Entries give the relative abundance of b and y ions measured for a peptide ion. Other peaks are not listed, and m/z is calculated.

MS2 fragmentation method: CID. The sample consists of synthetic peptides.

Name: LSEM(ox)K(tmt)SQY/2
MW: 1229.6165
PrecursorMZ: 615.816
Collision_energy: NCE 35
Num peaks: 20
182.081 2 y1
201.123 1 b2
310.140 8 y2
330.166 5 b3
377.718 1 y4^2+
397.172 9 y3
417.733 16 b5^2+
451.236 11 y5^2+
461.249 9 b6^2+
477.201 8 b4
515.757 32 y6^2+
525.279 100 b7^2+
559.273 18 y7^2+
754.430 18 y4
834.459 36 b5
901.465 17 y5
921.491 26 b6
1030.508 5 y6
1049.550 3 b7
1117.540 1 y7

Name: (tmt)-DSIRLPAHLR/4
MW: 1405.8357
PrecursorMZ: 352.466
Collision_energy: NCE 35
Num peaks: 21
175.119 11 y1
213.135 37 y3^2+
236.150 1 y6^3+
288.203 74 y2
297.180 6 y5^2+
325.879 2 y8^3+
345.197 32 b1
373.887 14 b8^3+
407.753 49 b5^2+
411.582 2 b9^3+
425.262 34 y3
431.772 6 y7^2+
432.229 8 b2
456.279 4 b6^2+
488.314 2 y8^2+
491.798 100 b7^2+
496.299 5 y4
531.830 2 y9^2+
545.313 4 b3
560.327 7 b8^2+
593.352 3 y5

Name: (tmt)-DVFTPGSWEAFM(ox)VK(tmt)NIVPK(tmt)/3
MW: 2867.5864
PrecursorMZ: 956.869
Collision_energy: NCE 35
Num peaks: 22
345.197 17 b1
376.276 17 y1
444.266 17 b2
473.328 100 y2
572.397 17 y3
578.895 8 y6^2+
591.334 25 b3
692.382 50 b4
799.524 17 y5
810.999 17 y10^2+
933.488 8 b7
1035.542 17 b14^2+
1089.113 50 y15^2+
1092.564 25 b15^2+
1139.637 17 y16^2+
1149.106 17 b16^2+
1156.782 8 y6
1198.640 83 b17^2+
1213.171 17 y17^2+
1248.610 8 b9
1262.706 8 y18^2+
1319.647 8 b10

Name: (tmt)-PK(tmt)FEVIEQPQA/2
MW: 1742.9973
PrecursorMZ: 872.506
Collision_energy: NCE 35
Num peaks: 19
315.166 28 y3
443.225 3 y4
530.334 11 b5^2+
572.267 2 y5
586.876 13 b6^2+
651.397 23 b7^2+
684.481 3 b2
685.352 2 y6
715.426 100 b8^2+
763.953 9 b9^2+
784.420 2 y7
827.982 69 b10^2+
831.549 4 b3
960.592 7 b4
1059.660 12 b5
1060.531 4 y9
1172.744 25 b6
1301.787 25 b7
1429.846 78 b8

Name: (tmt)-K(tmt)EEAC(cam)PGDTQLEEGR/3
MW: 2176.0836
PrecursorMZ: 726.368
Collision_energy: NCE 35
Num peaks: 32
232.140 7 y2
294.218 2 b1^2+
358.739 13 b2^2+
361.183 9 y3
423.260 30 b3^2+
458.779 10 b4^2+
490.226 4 y4
538.794 36 b5^2+
551.262 9 y10^2+
587.428 5 b1
603.310 8 y5
615.831 5 b7^2+
631.278 3 y11^2+
673.345 100 b8^2+
716.471 1 b2
731.368 2 y6
787.898 15 b10^2+
832.416 51 y7
844.440 14 b11^2+
845.513 7 b3
908.961 25 b12^2+
916.550 8 b4
947.443 6 y8
973.482 24 b13^2+
1001.993 9 b14^2+
1004.464 8 y9
1076.581 10 b5
1101.517 40 y10
1261.548 4 y11
1332.585 5 y12
1345.682 1 b8
1461.627 2 y13

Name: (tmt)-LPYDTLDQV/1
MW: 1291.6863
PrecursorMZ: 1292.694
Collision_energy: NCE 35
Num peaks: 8
575.304 2 y5
603.370 4 b3
718.397 55 b4
819.445 11 b5
932.529 20 b6
950.447 42 y8
1047.556 100 b7
1175.615 34 b8

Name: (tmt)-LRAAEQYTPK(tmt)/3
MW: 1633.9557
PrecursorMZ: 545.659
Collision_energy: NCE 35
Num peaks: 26
237.168 12 y2^2+
250.181 3 b2^2+
285.700 2 b3^2+
287.692 2 y3^2+
321.218 3 b4^2+
343.254 2 b1
376.276 26 y1
385.740 25 b5^2+
433.253 1 y5^2+
449.769 20 b6^2+
473.328 100 y2
499.355 2 b2
531.301 81 b7^2+
533.293 2 y7^2+
568.811 3 y8^2+
574.376 17 y3
581.825 52 b8^2+
630.351 3 b9^2+
641.430 1 b4
646.862 2 y9^2+
737.440 10 y4
770.472 5 b5
865.498 6 y5
898.531 7 b6
1061.594 3 b7
1162.642 6 b8

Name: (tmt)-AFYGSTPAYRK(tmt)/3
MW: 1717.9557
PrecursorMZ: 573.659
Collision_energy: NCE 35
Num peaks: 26
188.642 4 y1^2+
266.692 1 y2^2+
301.207 15 b1
348.224 6 y3^2+
376.276 20 y1
432.269 18 y5^2+
448.276 20 b2
482.793 13 y6^2+
526.309 14 y7^2+
532.377 7 y2
554.819 37 y8^2+
611.339 15 b3
636.351 45 y9^2+
668.361 21 b4
672.351 21 b10^2+
695.440 18 y3
709.885 100 y10^2+
755.393 17 b5
766.477 4 y4
856.440 21 b6
863.530 10 y5
953.493 3 b7
964.578 1 y6
1024.530 4 b8
1108.631 3 y8
1187.593 1 b9

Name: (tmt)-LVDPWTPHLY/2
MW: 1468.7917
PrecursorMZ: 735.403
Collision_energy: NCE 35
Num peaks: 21
295.165 2 y2
315.666 2 y5^2+
343.254 7 b1
432.224 5 y3
442.323 6 b2
457.232 4 y7^2+
514.745 1 y8^2+
529.277 24 y4
557.350 78 b3
564.280 1 y9^2+
588.324 100 b8^2+
630.325 14 y5
644.866 47 b9^2+
654.402 5 b4
840.482 7 b5
913.457 40 y7
941.529 45 b6
1028.484 1 y8
1038.582 1 b7
1127.552 1 y9
1175.641 2 b8

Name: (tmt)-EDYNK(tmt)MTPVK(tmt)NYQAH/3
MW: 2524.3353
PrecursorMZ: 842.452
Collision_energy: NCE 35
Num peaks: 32
355.172 1 y3
359.213 4 b1
474.240 21 b2
518.236 2 y4
554.806 16 b5^2+
593.333 8 y8^2+
620.326 19 b6^2+
632.279 11 y5
637.303 4 b3
643.856 2 y9^2+
670.850 42 b7^2+
709.377 3 y10^2+
719.376 5 b8^2+
751.346 8 b4
768.910 16 b9^2+
888.006 3 y11^2+
945.027 3 y12^2+
947.539 13 b10^2+
989.537 8 y6
1004.561 13 b11^2+
1026.559 20 y13^2+
1084.072 10 y14^2+
1086.092 13 b12^2+
1088.605 2 y7
1108.604 8 b5
1150.122 22 b13^2+
1185.658 100 y8
1239.644 4 b6
1286.705 6 y9
1340.692 5 b7
1417.746 2 y10
1536.813 3 b9

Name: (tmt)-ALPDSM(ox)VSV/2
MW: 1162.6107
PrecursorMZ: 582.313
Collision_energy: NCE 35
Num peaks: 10
205.118 33 y2
304.187 14 y3
414.291 33 b2
511.344 5 b3
538.254 10 y5
626.371 5 b4
713.403 5 b5
750.334 29 y7
860.439 71 b6
959.507 100 b7

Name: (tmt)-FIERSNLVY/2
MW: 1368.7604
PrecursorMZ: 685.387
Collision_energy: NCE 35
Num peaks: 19
281.150 1 y2
377.239 7 b1
388.237 6 b4^2+
431.753 1 b5^2+
440.730 4 y7^2+
488.774 17 b6^2+
490.323 7 b2
497.272 1 y8^2+
545.316 52 b7^2+
595.309 100 y5
619.365 11 b3
751.410 10 y6
775.466 2 b4
862.498 1 b5
880.452 4 y7
976.541 2 b6
993.536 12 y8
1089.625 7 b7
1188.694 4 b8

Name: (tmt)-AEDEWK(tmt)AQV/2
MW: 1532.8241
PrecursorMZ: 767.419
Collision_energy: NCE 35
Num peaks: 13
301.207 10 b1
430.250 17 b2
545.277 99 b3
609.332 58 b6^2+
644.851 65 b7^2+
674.319 48 b4
708.880 100 b8^2+
860.399 41 b5
989.562 80 y6
1104.589 18 y7
1217.657 2 b6
1233.631 12 y8
1288.694 4 b7